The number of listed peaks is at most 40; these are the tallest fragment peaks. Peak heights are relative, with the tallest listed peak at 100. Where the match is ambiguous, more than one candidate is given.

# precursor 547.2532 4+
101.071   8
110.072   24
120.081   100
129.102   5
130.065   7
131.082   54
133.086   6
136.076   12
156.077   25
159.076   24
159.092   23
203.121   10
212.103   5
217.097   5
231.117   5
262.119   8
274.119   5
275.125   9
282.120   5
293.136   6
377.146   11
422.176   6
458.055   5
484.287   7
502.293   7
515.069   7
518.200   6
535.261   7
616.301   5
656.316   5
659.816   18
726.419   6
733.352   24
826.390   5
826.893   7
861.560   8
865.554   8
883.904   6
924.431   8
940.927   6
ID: SAFNDWFSGHLNFQIEHH (99%)
Modified residues: none | Molecular formula: C101H132N28O28 | Error: +3.2 ppm | Share of listed intensity explained: 76% | Bonds covered: 12 of 17 | Protein's organism: Homo sapiens | Observed mass: 2184.984 Da | Stretches of unproven order: S1-A2, G9-L11, N12-Q14
Assignments: {"156.077": "y1 +H", "293.136": "y2 +H", "422.176": "y3 +E", "535.261": "y4 +I", "924.431": "y7 +NFQ", "616.301": "y10++ +GHL", "659.816": "y11++ +S", "733.352": "y12++ +F", "826.390": "y13++ +W", "883.904": "y14++ +D", "940.927": "y15++ +N", "159.076": "b2 +SA", "275.125": "y2-H2O", "131.082": "a2", "262.119": "internal-FN", "282.120": "internal-SGH", "377.146": "internal-FND", "101.071": "Q immonium", "110.072": "H immonium", "120.081": "F immonium", "159.092": "W immonium", "826.893": "y13++ iso1"}

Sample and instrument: The sample was prepared from Homo sapiens. Fragmentation used: HCD.